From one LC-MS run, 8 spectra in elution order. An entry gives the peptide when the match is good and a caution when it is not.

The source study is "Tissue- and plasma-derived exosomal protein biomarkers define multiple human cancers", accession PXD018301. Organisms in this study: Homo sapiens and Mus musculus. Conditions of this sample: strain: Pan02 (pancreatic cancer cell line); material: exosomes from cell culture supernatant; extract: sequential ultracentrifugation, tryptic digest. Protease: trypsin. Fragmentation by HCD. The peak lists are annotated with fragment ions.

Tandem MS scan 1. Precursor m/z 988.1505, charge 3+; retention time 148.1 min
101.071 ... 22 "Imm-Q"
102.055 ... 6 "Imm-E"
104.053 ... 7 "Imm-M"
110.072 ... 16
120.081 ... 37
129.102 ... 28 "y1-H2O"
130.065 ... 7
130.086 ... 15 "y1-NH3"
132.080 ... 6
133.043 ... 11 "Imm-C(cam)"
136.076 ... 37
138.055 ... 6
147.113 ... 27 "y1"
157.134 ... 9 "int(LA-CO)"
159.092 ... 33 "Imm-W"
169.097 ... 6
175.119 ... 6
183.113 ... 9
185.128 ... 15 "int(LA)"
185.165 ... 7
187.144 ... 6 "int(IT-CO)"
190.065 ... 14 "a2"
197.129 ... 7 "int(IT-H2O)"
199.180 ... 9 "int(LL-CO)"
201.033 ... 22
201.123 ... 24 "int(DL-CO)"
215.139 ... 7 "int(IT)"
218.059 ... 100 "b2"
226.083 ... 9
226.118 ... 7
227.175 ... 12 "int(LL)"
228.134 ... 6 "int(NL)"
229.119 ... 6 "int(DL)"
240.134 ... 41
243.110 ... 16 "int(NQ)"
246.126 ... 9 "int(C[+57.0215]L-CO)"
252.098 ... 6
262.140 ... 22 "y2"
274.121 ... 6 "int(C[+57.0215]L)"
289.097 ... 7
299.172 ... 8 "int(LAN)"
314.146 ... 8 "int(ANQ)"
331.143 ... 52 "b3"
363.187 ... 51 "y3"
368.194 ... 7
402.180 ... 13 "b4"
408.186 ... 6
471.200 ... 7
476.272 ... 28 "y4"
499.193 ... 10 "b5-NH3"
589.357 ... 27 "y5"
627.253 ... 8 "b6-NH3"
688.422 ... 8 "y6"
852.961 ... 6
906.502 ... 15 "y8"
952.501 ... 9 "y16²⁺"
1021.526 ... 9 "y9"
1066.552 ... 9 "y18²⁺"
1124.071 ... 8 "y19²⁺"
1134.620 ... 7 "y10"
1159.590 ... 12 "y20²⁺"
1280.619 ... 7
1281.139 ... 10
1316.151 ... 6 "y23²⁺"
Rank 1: GC[+57.0215]LANQADLDAEWRNLLDSMVLITDK with an M+1 precursor (prob. 0.90)
Bonds covered: 16 of 25
Observed mass: 2961.430 Da (M+1 peak)

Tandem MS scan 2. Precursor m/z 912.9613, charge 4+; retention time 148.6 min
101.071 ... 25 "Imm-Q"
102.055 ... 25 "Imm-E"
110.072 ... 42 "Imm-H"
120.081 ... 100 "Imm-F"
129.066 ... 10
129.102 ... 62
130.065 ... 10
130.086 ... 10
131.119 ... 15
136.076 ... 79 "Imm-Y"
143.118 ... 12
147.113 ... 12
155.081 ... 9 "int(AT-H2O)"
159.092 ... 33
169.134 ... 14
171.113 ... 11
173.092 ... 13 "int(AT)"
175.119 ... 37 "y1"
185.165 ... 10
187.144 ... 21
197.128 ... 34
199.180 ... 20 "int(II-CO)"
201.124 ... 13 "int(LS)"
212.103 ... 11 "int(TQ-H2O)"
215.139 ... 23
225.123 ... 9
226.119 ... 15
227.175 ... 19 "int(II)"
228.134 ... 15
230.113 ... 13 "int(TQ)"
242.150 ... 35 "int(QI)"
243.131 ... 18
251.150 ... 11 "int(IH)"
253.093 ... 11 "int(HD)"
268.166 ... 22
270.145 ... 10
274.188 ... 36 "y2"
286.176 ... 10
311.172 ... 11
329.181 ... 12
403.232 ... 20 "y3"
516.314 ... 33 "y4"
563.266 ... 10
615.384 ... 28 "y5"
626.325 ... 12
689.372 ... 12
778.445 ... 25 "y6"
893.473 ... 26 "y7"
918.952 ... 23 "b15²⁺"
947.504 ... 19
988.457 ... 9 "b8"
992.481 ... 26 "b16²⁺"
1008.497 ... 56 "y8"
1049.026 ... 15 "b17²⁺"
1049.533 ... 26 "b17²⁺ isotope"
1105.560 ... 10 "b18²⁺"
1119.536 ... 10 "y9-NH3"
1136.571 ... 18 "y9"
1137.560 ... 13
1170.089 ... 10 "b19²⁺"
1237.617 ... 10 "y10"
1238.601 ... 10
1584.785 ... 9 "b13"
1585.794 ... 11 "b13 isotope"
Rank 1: DRLC[+57.0215]LSNEEQIIIHDFILEATQDDYVLEVR with an M+2 precursor (prob. 0.98)
Bonds covered: 17 of 29
Observed mass: 3647.816 Da (M+2 peak)

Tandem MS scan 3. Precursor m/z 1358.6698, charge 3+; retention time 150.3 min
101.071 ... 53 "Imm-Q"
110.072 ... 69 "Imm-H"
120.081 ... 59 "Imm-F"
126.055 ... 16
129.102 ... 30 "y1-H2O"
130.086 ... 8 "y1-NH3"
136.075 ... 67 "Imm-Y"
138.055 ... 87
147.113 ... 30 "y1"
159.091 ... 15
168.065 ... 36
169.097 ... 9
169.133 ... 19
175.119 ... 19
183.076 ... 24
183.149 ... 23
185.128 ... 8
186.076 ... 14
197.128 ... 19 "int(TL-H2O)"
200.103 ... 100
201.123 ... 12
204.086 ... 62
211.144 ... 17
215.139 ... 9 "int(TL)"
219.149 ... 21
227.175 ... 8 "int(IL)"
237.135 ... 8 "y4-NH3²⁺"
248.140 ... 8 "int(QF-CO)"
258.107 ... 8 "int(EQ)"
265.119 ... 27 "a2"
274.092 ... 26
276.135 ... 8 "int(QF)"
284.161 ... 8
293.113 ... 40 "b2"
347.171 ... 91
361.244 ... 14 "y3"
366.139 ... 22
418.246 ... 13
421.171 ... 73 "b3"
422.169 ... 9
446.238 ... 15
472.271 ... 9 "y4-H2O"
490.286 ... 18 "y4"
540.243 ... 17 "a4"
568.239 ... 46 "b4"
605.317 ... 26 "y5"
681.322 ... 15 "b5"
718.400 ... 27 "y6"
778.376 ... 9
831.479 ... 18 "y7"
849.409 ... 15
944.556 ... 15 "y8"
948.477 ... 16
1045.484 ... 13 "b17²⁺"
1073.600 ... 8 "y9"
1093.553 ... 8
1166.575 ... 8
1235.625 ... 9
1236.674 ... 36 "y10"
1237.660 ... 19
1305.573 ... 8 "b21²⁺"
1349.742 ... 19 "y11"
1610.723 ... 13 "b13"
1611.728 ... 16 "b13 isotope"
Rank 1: YEQFIFADHTNMIHVENVYEEILYEILLDETLK with an M+2 precursor (prob. 0.98)
Bonds covered: 17 of 32
Observed mass: 4072.988 Da (M+2 peak)

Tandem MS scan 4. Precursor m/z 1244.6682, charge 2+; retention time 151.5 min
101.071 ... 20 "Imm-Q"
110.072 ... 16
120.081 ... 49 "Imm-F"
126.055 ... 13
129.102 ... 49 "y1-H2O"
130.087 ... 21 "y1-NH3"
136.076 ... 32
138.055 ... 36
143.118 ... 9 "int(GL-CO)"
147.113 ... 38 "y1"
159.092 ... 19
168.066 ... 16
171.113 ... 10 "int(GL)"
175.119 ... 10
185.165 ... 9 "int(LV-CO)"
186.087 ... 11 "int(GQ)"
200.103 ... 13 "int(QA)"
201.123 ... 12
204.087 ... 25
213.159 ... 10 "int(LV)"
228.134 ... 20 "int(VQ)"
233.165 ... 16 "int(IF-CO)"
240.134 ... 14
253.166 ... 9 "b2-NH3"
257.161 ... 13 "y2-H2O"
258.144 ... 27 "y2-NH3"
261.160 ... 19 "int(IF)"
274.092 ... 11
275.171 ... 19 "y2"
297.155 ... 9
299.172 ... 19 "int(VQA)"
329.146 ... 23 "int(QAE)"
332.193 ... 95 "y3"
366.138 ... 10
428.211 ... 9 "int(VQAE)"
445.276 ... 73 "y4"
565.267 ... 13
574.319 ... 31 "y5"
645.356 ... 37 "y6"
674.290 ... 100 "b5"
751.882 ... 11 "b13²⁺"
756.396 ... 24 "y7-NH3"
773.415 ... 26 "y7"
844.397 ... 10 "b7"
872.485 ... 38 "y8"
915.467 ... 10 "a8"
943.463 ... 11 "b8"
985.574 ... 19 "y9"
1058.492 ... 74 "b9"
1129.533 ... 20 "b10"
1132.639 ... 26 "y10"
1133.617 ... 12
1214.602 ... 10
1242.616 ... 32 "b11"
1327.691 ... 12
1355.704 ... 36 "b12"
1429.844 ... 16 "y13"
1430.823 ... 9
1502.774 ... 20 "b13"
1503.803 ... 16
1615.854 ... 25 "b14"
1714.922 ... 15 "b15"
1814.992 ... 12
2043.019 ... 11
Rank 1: LREC[+57.0215]DGLVDALIFIVQAEIGQK with an M+1 precursor (prob. 0.99)
Bonds covered: 16 of 21
Observed mass: 2487.322 Da (M+1 peak)

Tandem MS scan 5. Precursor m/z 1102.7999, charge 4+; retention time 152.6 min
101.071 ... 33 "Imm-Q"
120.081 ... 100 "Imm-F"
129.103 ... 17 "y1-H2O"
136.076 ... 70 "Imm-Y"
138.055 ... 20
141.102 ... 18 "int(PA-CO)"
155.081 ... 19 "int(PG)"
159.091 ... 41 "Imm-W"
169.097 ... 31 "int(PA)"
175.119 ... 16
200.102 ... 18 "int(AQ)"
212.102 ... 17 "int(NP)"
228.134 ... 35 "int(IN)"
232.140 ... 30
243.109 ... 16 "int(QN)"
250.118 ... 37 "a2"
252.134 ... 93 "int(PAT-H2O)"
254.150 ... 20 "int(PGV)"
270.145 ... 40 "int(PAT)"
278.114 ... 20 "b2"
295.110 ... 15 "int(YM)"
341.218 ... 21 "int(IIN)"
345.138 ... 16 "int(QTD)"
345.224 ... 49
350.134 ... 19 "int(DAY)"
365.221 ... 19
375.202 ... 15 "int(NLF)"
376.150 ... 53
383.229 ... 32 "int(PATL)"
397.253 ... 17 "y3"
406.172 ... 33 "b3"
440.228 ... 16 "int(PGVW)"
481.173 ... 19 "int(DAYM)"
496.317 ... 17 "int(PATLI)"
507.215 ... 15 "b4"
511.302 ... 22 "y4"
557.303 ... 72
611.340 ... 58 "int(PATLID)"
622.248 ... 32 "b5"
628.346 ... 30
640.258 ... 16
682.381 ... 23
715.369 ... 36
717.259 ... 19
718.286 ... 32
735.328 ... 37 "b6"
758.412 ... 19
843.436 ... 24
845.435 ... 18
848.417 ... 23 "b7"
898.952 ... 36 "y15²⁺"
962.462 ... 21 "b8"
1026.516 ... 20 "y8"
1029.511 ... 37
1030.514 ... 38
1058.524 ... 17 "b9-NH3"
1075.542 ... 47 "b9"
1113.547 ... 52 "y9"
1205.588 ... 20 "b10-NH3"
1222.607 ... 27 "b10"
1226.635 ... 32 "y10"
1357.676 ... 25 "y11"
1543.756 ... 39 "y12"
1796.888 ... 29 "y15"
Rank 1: NYQTDIINLFPATLIDAYMVAQNPGVWMLSC[+57.0215]QNLNHLK with an M+2 precursor (prob. 0.80) / NYQTDIINLFPATLIDAYMVAQN[+0.9840]PGVWMLSC[+57.0215]QNLNHLK with an M+1 precursor (prob. 0.05)
A deamidated peptide is hard to tell from a heavier isotope of the unmodified one.
Observed mass: 4407.170 Da (M+2 peak)

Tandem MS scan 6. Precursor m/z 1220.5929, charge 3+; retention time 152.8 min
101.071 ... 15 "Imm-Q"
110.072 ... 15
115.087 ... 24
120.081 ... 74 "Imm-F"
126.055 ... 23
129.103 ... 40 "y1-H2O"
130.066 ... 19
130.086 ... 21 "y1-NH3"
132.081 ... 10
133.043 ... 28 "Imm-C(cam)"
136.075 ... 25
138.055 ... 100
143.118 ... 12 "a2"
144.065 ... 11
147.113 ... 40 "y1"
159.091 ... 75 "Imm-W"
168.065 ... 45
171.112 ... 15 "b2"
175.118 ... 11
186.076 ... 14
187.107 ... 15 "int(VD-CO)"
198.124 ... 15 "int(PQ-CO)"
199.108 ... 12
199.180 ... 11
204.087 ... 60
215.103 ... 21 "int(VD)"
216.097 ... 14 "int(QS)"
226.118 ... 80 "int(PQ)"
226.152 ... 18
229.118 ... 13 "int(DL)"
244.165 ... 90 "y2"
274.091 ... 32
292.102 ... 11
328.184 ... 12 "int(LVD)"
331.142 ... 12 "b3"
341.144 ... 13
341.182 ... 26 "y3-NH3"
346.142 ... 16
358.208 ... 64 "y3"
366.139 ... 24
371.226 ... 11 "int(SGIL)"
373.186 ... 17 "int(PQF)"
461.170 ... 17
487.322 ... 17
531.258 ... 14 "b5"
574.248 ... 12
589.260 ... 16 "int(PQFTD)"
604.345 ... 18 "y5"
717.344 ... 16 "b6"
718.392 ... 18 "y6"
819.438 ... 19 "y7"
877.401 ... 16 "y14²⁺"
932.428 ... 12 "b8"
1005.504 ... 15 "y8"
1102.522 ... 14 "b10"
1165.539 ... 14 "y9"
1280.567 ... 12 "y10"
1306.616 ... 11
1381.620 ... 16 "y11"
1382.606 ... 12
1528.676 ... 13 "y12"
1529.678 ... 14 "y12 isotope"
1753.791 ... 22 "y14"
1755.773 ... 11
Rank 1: GLC[+57.0215]SLWQSGILVDVM[+15.9949]DLPQFTDC[+57.0215]WTNFVNPK with an M+3 precursor (prob. 0.90)
Bonds covered: 18 of 30
Observed mass: 3658.757 Da (M+3 peak)

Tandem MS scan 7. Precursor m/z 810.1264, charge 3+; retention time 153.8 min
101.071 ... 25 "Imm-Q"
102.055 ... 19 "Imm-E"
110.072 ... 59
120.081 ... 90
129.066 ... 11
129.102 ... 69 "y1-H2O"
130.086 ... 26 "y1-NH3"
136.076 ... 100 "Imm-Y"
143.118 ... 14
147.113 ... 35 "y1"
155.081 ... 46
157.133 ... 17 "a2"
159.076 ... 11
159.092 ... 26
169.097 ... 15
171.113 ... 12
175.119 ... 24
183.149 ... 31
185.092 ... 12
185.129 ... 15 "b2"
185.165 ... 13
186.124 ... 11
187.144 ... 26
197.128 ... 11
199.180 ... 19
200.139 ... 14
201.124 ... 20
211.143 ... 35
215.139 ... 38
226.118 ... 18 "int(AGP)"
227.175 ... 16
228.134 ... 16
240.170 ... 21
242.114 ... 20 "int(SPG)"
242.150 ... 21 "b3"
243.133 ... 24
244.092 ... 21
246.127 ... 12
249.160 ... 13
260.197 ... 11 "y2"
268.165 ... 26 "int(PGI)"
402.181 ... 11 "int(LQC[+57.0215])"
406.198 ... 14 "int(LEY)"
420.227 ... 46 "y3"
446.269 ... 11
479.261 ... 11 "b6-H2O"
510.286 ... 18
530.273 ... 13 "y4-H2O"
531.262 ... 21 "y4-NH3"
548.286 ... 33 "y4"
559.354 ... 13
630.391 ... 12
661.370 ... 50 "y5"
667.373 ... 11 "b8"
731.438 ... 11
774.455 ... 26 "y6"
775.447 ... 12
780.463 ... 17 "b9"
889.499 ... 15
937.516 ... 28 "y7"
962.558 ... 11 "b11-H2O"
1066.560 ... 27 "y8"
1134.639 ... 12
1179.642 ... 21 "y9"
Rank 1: LAGPASIGLLSPGILEYLLQC[+57.0215]LK with an M+2 precursor (prob. 0.99)
Bonds covered: 13 of 22
Observed mass: 2427.357 Da (M+2 peak)

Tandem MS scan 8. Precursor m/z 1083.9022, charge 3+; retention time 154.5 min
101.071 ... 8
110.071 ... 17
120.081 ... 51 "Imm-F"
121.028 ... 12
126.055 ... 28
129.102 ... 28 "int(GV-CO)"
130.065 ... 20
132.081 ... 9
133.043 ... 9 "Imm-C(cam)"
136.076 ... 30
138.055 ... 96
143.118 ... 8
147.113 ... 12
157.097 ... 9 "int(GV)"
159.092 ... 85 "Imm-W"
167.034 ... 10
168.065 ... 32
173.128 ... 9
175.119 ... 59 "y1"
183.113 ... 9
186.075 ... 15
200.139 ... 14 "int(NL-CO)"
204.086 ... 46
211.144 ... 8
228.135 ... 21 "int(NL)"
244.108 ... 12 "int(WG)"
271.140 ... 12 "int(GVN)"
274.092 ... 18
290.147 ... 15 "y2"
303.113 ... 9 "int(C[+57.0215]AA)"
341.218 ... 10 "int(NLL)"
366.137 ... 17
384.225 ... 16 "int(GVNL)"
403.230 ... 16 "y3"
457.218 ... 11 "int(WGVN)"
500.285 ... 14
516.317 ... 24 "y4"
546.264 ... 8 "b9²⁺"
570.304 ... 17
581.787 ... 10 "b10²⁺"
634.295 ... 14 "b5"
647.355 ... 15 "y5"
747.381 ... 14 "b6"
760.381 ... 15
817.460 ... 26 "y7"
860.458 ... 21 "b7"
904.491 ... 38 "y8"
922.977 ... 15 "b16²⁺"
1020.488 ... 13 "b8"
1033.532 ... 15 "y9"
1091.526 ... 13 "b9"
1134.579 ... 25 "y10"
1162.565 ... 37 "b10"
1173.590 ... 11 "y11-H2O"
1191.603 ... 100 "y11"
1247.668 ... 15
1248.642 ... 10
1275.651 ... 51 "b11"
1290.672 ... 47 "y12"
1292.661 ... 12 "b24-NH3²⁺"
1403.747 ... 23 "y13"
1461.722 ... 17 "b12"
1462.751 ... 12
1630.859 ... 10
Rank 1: RFNSEILC[+57.0215]AALWGVNLLVGTESGLMLLDR with an M+2 precursor (prob. 0.98)
Bonds covered: 20 of 28
Observed mass: 3248.685 Da (M+2 peak)